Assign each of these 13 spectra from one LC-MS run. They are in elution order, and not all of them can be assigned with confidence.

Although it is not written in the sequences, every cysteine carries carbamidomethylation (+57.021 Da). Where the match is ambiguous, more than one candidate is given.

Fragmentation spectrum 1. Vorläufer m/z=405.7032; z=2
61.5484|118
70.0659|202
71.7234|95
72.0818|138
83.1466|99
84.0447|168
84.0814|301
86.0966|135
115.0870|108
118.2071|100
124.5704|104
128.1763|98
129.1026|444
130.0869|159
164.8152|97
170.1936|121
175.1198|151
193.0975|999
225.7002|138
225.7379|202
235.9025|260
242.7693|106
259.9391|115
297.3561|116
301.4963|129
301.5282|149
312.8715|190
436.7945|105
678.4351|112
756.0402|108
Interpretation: no peptide assigned
Measured neutral mass: 809.392 Da

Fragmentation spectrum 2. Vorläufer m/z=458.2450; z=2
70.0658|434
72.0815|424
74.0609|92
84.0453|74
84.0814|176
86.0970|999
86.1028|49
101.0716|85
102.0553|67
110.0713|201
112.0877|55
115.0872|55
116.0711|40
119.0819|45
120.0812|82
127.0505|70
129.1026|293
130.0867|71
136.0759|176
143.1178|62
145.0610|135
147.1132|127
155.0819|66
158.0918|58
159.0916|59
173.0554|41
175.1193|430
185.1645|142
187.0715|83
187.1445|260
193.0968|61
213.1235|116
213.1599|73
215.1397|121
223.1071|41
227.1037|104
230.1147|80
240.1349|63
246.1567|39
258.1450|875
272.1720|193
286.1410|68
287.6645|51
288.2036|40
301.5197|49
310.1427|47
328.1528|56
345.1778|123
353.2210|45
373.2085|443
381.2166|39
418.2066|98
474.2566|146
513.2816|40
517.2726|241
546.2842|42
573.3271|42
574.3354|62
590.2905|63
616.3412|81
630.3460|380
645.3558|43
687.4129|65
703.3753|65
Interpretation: no reliable match
Measured neutral mass: 914.475 Da

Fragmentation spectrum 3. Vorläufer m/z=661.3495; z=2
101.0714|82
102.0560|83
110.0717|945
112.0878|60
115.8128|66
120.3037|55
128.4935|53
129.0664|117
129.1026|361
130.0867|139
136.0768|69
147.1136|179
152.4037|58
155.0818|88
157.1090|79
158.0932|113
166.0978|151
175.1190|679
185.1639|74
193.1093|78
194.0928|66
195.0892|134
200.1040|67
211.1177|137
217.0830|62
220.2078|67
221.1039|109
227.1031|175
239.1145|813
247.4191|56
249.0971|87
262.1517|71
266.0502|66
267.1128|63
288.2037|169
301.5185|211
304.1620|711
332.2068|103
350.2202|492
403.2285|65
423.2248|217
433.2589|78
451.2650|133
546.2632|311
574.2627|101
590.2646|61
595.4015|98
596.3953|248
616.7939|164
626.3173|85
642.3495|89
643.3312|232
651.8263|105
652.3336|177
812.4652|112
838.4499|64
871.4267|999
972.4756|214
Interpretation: LVHTPLAGGGDER (confidence 85%)
Modifications: none; Explained intensity: 59%; Measured neutral mass: 1320.684 Da
Assignments:
101.0714|82 <int(AG-CO)>
102.0560|83 <immonium E>
110.0717|945 <immonium H>
112.0878|60 <immonium R-NH3>
115.8128|66 <?>
120.3037|55 <?>
128.4935|53 <?>
129.0664|117 <int(AG)>
129.1026|361 <?>
130.0867|139 <?>
136.0768|69 <?>
147.1136|179 <?>
152.4037|58 <?>
155.0818|88 <?>
157.1090|79 <y1-H2O>
158.0932|113 <y1-NH3>
166.0978|151 <?>
175.1190|679 <y1>
185.1639|74 <a2>
193.1093|78 <?>
194.0928|66 <?>
195.0892|134 <?>
200.1040|67 <?>
211.1177|137 <int(HT-CO)>
217.0830|62 <?>
220.2078|67 <?>
221.1039|109 <int(HT-H2O)>
227.1031|175 <?>
239.1145|813 <int(HT)>
247.4191|56 <?>
249.0971|87 <?>
262.1517|71 <?>
266.0502|66 <?>
267.1128|63 <?>
288.2037|169 <?>
301.5185|211 <?>
304.1620|711 <y2>
332.2068|103 <b3-H2O>
350.2202|492 <b3>
403.2285|65 <?>
423.2248|217 <?>
433.2589|78 <b4-H2O>
451.2650|133 <b4>
546.2632|311 <y11-H2O²⁺>
574.2627|101 <?>
590.2646|61 <?>
595.4015|98 <?>
596.3953|248 <?>
616.7939|164 <?>
626.3173|85 <?>
642.3495|89 <?>
643.3312|232 <?>
651.8263|105 <?>
652.3336|177 <?>
812.4652|112 <?>
838.4499|64 <?>
871.4267|999 <y9>
972.4756|214 <y10>

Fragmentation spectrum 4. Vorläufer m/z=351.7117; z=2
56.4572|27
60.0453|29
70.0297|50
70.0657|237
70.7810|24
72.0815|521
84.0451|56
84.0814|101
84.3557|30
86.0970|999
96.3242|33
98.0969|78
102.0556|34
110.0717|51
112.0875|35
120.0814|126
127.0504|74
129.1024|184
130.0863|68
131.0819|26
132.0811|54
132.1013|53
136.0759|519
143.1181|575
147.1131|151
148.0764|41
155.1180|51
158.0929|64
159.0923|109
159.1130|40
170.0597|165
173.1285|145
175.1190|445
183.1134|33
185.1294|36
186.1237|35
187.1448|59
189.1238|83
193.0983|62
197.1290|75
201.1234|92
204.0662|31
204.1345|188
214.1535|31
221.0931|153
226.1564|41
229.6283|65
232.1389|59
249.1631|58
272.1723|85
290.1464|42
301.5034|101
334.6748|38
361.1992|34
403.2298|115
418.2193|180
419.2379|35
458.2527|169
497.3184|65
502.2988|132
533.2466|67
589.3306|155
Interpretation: not identified
Measured neutral mass: 701.409 Da

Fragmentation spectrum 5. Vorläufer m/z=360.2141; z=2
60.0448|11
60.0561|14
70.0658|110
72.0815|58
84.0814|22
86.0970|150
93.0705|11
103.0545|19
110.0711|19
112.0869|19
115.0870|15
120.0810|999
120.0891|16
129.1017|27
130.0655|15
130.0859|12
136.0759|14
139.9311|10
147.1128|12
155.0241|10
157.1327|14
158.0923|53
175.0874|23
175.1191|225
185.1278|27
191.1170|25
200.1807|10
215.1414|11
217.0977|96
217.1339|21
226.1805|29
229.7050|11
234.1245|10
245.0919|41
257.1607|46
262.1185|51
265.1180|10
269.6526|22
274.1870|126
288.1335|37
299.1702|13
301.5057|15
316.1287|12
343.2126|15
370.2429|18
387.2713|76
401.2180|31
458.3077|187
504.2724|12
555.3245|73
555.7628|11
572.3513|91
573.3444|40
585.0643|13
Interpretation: GGFALVR (confidence 60%)
Measured neutral mass: 718.414 Da
Assignments:
60.0448|11 <?>
60.0561|14 <?>
70.0658|110 <?>
72.0815|58 <immonium V>
84.0814|22 <?>
86.0970|150 <immonium L/I>
93.0705|11 <?>
103.0545|19 <?>
110.0711|19 <?>
112.0869|19 <immonium R-NH3>
115.0870|15 <?>
120.0810|999 <immonium F>
120.0891|16 <?>
129.1017|27 <?>
130.0655|15 <?>
130.0859|12 <?>
136.0759|14 <?>
139.9311|10 <?>
147.1128|12 <?>
155.0241|10 <?>
157.1327|14 <int(AL-CO)>
158.0923|53 <y1-NH3>
175.0874|23 <?>
175.1191|225 <y1>
185.1278|27 <int(AL)>
191.1170|25 <?>
200.1807|10 <?>
215.1414|11 <?>
217.0977|96 <?>
217.1339|21 <?>
226.1805|29 <?>
229.7050|11 <?>
234.1245|10 <a3>
245.0919|41 <?>
257.1607|46 <y2-NH3>
262.1185|51 <b3>
265.1180|10 <?>
269.6526|22 <?>
274.1870|126 <y2>
288.1335|37 <?>
299.1702|13 <?>
301.5057|15 <?>
316.1287|12 <?>
343.2126|15 <?>
370.2429|18 <y3-NH3>
387.2713|76 <y3>
401.2180|31 <?>
458.3077|187 <y4>
504.2724|12 <?>
555.3245|73 <?>
555.7628|11 <?>
572.3513|91 <?>
573.3444|40 <?>
585.0643|13 <?>

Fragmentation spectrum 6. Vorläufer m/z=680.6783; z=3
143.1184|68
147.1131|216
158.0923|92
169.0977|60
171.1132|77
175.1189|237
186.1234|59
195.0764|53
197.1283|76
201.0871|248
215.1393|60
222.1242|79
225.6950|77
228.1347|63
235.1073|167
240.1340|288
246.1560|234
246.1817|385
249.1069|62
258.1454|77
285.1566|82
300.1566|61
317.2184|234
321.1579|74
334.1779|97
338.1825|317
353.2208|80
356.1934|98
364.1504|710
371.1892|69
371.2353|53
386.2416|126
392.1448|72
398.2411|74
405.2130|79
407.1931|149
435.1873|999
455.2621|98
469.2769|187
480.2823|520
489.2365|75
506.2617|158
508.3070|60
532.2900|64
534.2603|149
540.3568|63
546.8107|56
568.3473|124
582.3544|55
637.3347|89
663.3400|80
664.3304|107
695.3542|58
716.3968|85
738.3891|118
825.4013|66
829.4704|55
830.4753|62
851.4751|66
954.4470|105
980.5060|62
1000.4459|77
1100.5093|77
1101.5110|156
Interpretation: no confident match
Measured neutral mass: 2039.013 Da

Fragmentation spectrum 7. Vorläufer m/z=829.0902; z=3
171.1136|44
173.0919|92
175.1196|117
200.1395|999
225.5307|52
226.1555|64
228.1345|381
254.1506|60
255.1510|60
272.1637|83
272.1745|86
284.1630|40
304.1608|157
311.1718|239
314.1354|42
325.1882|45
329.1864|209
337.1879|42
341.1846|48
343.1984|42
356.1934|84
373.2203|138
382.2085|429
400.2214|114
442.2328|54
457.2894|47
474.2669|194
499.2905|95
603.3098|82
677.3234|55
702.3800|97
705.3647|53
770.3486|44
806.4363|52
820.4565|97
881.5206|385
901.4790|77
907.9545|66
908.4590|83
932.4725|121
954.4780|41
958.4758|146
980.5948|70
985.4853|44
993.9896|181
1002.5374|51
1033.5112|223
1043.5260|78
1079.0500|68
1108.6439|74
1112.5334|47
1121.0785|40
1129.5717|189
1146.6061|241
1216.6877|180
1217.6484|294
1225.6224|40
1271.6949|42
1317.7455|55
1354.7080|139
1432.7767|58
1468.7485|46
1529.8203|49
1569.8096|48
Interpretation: no peptide assigned
Measured neutral mass: 2484.249 Da
Several fragments fit a peptide of similar m/z: KPDTPLTVTVAGTTTR (2+), giving 175.1196 y1; 226.1555 b2; 341.1846 b3; 442.2328 b4; 806.4363 y8; 1216.6877 y12; 1317.7455 y13; 1529.8203 y15

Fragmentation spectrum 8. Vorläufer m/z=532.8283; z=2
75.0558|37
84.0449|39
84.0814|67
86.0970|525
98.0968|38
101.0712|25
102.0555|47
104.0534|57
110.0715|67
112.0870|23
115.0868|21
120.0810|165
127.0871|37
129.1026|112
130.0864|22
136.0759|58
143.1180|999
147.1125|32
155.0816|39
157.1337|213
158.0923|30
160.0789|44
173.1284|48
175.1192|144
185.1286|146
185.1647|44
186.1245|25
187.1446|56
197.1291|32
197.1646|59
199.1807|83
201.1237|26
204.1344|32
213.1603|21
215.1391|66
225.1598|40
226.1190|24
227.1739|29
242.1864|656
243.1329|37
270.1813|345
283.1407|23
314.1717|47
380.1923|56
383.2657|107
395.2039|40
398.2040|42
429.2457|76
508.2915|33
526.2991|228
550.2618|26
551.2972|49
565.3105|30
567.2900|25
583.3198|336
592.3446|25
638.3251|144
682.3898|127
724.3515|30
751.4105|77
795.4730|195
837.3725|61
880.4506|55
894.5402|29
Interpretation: no reliable match
Measured neutral mass: 1063.642 Da
Several fragments fit a peptide of similar m/z: ALEISGVGYR (2+), giving 175.1192 y1; 185.1286 b2; 314.1717 b3; 395.2039 y3; 551.2972 y5; 638.3251 y6; 751.4105 y7; 880.4506 y8

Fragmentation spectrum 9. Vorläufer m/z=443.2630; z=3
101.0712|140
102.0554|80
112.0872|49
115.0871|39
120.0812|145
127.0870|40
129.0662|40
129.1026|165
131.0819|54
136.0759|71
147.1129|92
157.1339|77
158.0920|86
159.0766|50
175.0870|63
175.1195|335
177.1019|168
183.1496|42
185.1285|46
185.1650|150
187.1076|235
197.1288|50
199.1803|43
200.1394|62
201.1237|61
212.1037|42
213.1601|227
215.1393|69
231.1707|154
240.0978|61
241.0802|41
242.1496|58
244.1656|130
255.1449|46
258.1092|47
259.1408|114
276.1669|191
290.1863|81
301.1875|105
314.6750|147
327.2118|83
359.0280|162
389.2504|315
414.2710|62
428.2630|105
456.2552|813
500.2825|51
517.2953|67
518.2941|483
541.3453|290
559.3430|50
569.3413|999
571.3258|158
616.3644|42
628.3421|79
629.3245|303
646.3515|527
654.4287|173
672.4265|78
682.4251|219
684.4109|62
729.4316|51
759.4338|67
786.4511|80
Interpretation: no peptide assigned
Measured neutral mass: 1326.767 Da

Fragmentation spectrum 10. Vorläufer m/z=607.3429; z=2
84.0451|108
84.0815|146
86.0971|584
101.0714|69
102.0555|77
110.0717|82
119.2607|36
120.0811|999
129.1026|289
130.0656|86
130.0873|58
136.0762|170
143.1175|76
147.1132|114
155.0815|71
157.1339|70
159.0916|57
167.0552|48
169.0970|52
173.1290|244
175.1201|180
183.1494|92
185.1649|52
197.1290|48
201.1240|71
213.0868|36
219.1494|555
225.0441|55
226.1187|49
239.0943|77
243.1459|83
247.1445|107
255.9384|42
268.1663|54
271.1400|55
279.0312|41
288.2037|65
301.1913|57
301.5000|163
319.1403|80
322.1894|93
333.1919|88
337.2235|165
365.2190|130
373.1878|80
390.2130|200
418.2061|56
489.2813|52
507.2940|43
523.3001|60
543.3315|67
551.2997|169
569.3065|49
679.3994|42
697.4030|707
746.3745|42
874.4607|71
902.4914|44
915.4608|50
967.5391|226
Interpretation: VFGGGVPGPIWK (confidence 85%)
Modifications: none; Explained intensity: 62%; Organism: Streptomyces peucetius; Measured neutral mass: 1212.671 Da
Assignments:
84.0451|108 <?>
84.0815|146 <immonium K-NH3>
86.0971|584 <immonium L/I>
101.0714|69 <?>
102.0555|77 <?>
110.0717|82 <?>
119.2607|36 <?>
120.0811|999 <immonium F>
129.1026|289 <y1-H2O>
130.0656|86 <?>
130.0873|58 <y1-NH3>
136.0762|170 <?>
143.1175|76 <?>
147.1132|114 <y1>
155.0815|71 <int(PG)>
157.1339|70 <?>
159.0916|57 <immonium W>
167.0552|48 <?>
169.0970|52 <?>
173.1290|244 <?>
175.1201|180 <?>
183.1494|92 <?>
185.1649|52 <?>
197.1290|48 <int(VP)>
201.1240|71 <?>
213.0868|36 <?>
219.1494|555 <a2>
225.0441|55 <?>
226.1187|49 <?>
239.0943|77 <?>
243.1459|83 <?>
247.1445|107 <b2>
255.9384|42 <?>
268.1663|54 <int(GPI)>
271.1400|55 <int(GGGV)>
279.0312|41 <?>
288.2037|65 <?>
301.1913|57 <?>
301.5000|163 <?>
319.1403|80 <int(FGGG)>
322.1894|93 <?>
333.1919|88 <y2>
337.2235|165 <?>
365.2190|130 <int(PGPI)>
373.1878|80 <?>
390.2130|200 <a5>
418.2061|56 <b5>
489.2813|52 <?>
507.2940|43 <?>
523.3001|60 <?>
543.3315|67 <y4>
551.2997|169 <int(PGPIW)>
569.3065|49 <?>
679.3994|42 <?>
697.4030|707 <y6>
746.3745|42 <?>
874.4607|71 <?>
902.4914|44 <?>
915.4608|50 <?>
967.5391|226 <y10>

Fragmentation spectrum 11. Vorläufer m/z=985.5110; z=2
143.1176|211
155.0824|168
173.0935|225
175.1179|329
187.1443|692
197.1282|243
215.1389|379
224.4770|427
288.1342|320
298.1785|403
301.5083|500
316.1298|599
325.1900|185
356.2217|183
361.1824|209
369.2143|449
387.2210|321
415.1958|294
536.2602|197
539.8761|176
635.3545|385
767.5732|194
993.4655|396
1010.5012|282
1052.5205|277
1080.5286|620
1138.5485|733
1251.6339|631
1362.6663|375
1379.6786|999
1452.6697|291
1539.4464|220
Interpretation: not identified
Measured neutral mass: 1969.007 Da

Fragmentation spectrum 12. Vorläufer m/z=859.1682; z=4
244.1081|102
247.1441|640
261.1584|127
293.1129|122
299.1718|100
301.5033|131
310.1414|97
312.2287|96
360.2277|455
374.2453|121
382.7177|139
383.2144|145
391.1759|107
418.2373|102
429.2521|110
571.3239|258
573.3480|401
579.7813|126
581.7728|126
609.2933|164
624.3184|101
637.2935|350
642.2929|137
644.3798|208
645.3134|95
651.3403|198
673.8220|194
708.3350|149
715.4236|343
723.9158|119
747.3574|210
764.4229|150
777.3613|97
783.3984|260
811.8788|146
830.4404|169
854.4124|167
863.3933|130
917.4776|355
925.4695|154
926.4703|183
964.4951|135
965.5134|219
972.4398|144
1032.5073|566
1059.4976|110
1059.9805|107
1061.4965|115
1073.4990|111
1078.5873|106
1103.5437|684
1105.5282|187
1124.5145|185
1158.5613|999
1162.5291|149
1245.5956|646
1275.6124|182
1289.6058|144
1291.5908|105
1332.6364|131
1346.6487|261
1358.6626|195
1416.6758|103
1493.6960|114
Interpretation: unknown
Measured neutral mass: 3432.644 Da

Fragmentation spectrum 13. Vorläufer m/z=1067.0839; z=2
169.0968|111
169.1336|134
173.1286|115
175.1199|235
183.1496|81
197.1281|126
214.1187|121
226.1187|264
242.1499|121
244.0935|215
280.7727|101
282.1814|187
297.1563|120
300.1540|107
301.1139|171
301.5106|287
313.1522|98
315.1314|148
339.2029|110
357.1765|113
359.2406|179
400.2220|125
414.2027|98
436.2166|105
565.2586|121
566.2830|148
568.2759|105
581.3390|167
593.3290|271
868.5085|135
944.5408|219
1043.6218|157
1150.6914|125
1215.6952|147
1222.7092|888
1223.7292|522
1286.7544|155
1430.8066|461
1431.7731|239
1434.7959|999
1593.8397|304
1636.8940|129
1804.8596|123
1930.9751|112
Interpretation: not identified
Measured neutral mass: 2132.153 Da

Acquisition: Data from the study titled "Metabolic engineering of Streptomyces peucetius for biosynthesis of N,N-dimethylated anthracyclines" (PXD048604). Organism: Streptomyces peucetius subsp. caesius. enzyme=trypsin. The instrument in this experiment was Q Exactive HF; ions were fragmented by HCD.